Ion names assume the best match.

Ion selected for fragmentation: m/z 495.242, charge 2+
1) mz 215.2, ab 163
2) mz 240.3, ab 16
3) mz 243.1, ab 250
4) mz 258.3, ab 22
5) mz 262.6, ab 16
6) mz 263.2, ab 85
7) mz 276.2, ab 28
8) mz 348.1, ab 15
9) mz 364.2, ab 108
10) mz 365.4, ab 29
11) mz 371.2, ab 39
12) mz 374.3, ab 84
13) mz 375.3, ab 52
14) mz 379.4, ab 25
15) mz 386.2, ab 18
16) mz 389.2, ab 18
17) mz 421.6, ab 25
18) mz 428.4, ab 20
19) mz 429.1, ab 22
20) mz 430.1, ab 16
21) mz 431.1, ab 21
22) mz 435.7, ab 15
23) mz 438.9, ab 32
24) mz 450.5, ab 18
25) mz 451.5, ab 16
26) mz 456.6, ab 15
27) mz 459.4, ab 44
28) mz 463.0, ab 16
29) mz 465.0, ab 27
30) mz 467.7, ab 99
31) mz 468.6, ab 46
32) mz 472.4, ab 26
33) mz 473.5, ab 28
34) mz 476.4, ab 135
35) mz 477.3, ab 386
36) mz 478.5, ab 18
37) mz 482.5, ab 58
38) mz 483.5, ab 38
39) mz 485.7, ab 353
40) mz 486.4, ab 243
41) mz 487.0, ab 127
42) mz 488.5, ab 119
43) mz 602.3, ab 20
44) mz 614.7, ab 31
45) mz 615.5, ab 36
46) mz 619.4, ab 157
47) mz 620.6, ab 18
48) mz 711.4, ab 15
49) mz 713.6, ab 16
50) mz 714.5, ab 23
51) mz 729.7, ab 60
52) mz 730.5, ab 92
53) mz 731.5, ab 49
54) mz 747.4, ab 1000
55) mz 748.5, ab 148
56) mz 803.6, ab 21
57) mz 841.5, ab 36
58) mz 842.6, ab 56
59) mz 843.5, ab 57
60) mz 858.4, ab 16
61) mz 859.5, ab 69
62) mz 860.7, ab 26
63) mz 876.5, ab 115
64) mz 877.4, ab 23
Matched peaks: {"276.2": "y2", "375.3": "y3", "619.4": "y5", "747.4": "y6", "374.3": "y6^2", "876.5": "y7", "438.9": "y7^2", "243.1": "b2", "371.2": "b3", "615.5": "b5", "714.5": "b6", "843.5": "b7", "258.3": "y2-H2O", "730.5": "y6-NH3", "215.2": "a2", "486.4": "precursor-H2O^2", "731.5": "y6-NH3 iso1", "748.5": "y6 iso1", "877.4": "y7 iso1"}
Assignment: IEQEDVEK (confident)
PTMs: none
Chemical formula: C41H68N10O18
Calculated mass: 988.4713 Da
Matched intensity: 52%
Observed mass: 988.469 Da

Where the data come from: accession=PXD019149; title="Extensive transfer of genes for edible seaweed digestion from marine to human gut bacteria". The specimen is from Bacteroides thetaiotaomicron. The digest was prepared with trypsin. Data acquired on LTQ Orbitrap Classic. The fragment scans are low resolution (about ±0.5 m/z).